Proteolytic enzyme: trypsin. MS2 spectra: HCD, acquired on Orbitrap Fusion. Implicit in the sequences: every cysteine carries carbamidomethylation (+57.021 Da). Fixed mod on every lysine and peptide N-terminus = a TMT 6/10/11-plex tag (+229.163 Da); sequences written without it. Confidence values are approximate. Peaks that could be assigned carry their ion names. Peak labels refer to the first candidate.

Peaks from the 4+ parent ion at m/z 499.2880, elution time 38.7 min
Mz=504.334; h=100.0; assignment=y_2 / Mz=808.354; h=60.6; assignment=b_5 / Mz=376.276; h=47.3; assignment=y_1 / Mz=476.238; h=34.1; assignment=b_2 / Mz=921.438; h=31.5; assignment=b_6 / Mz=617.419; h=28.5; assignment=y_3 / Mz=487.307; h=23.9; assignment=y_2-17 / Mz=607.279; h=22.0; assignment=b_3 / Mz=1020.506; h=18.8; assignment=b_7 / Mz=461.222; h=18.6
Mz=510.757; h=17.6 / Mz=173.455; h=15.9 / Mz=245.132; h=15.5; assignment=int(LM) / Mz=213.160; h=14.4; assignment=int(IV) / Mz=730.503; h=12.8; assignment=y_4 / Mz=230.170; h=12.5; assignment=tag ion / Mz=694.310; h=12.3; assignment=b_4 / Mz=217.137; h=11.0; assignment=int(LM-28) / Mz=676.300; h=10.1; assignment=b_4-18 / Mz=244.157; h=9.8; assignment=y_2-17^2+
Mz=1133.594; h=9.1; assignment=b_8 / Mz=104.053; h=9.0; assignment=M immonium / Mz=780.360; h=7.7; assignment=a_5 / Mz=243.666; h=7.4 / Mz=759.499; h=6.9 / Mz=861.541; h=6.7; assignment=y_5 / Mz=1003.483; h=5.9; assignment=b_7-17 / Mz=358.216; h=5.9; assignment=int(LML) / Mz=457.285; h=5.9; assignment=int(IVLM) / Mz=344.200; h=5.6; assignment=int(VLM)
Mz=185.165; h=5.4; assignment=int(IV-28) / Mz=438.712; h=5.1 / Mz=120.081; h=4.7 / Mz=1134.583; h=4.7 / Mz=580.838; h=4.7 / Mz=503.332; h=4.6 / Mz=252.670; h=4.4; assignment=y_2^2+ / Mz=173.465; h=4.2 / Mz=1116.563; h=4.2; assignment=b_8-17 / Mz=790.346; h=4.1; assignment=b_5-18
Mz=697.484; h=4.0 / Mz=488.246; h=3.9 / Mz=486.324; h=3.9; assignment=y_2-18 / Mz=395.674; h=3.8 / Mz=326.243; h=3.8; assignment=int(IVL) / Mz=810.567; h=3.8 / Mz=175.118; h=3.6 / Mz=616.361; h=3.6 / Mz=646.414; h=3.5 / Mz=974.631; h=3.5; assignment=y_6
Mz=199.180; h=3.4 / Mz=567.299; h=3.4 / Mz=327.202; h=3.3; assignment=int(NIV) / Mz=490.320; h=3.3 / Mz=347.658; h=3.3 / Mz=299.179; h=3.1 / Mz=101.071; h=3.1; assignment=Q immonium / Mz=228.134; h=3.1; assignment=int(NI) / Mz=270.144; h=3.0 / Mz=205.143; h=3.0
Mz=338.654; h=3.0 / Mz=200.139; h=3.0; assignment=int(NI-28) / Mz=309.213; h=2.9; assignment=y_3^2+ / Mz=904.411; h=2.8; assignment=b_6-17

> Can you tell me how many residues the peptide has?
It contains 13 residues.

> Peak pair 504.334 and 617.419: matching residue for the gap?
The interval measures 113.085 and matches leucine or isoleucine (L/I), residue mass 113.084.

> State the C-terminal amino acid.
It is lysine (K).

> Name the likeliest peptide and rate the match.
MDMSNIVLMLIQK
Match probability: 0.99

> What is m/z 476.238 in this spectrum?
m/z 476.238 corresponds to b_2, i.e. the first 2 residues (MD), charge 1+.

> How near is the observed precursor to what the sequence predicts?
The error is +2.5 ppm relative to the theoretical m/z of 499.2868.

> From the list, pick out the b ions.
b2, b3, b4, b5, b6, b7 and b8.

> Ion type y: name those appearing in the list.
y1, y2, y3, y4, y5 and y6.